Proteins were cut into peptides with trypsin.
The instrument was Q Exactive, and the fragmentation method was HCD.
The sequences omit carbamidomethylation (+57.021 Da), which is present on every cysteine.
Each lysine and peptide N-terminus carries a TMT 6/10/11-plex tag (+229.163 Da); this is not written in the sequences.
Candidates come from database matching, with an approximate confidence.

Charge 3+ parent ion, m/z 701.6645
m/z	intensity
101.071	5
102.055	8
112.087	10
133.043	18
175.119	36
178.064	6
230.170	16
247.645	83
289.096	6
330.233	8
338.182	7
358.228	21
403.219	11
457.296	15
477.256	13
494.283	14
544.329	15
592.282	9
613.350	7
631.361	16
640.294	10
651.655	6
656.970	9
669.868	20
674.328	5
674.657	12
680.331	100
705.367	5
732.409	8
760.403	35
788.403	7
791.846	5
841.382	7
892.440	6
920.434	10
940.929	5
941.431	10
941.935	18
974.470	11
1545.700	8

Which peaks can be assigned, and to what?
101.071 = imm Q | 102.055 = imm E | 112.087 = imm R-NH3 | 133.043 = imm C(cam) | 175.119 = y1 | 230.170 = whole tag | 247.645 = y3^2 | 289.096 = CQ internal | 330.233 = a1 | 358.228 = b1 | 457.296 = b2 | 477.256 = y3-NH3 | 494.283 = y3 | 544.329 = b3 | 592.282 = y9^2 | 613.350 = b4-H2O | 631.361 = b4 | 680.331 = precursor-CH4SO^3 | 705.367 = y5-NH3 | 732.409 = a5 | 760.403 = b5 | 892.440 = a6 | 920.434 = b6 | 1545.700 = b12-CH4SO

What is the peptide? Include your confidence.
QVSSECQGEM[+15.9949]LDYRR - 99%

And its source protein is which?
Golgi apparatus protein 1 (Glg1, Q62638), residues 406 to 420.

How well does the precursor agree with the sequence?
Taking 701.6647 as the calculated m/z, the error equals -0.3 ppm.

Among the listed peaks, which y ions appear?
y1, y3 and y9.

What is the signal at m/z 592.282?
m/z 592.282, ion y9^2, the last 9 residues (QGEMLDYRR), charge 2+.